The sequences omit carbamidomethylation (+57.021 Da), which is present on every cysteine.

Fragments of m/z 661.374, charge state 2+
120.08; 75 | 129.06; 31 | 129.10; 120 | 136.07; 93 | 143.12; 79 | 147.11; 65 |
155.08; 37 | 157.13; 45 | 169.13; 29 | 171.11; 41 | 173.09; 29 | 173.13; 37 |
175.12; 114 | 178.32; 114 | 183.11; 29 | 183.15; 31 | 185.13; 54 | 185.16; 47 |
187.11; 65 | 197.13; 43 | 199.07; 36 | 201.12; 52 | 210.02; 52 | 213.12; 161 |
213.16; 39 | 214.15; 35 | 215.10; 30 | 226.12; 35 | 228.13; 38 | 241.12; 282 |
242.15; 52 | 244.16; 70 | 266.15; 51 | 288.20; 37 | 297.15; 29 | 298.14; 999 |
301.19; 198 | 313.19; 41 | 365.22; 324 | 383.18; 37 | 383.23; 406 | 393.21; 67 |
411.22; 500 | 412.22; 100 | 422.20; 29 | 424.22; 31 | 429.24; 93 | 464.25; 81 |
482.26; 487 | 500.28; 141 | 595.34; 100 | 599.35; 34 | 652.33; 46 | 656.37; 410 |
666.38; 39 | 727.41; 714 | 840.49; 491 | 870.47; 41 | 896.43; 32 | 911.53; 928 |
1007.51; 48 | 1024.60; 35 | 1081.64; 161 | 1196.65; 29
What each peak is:
mz,ion
147.11,y1 +K
244.16,y2 +P
301.19,y3 +G
429.24,y4 +Q
500.28,y5 +A
599.35,y6 +V
656.37,y7 +G
727.41,y8 +A
840.49,y9 +I
911.53,y10 +A
1081.64,y12 +GI
1196.65,y13 +D
241.12,b2 +(+26.02)-VD
298.14,b3 +G
411.22,b4 +I
482.26,b5 +A
595.34,b6 +I
666.38,b7 +A
129.10,y1-H2O
412.22,y4-NH3
393.21,b4-H2O
464.25,b5-H2O
213.12,a2
383.23,a4
129.06,int(AG)
143.12,int(GI-CO)
155.08,int(GP)
157.13,int(IA-CO)
171.11,int(GI)
185.13,int(IA)
228.13,int(AGV)
242.15,int(GIA)
313.19,int(AIAG)
Candidate sequences:
1) (+26.02)-VDGIAIAGVAQGPK | good, 85%
Mods: an acetaldehyde adduct on the N-terminus
Monoisotopic mass: 1320.7402 Da
Bonds covered: 13 of 13
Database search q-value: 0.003
Precursor neutral mass: 1320.733 Da
Stretches of unproven order: none

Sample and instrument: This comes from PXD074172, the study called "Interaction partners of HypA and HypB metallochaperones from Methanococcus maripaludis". This sample is of Methanococcus maripaludis origin. Recorded for this sample: material: Strep-Tactin affinity-purified protein complexes. The peptides come from proteins digested with trypsin. Analysis was carried out on Orbitrap Fusion Lumos.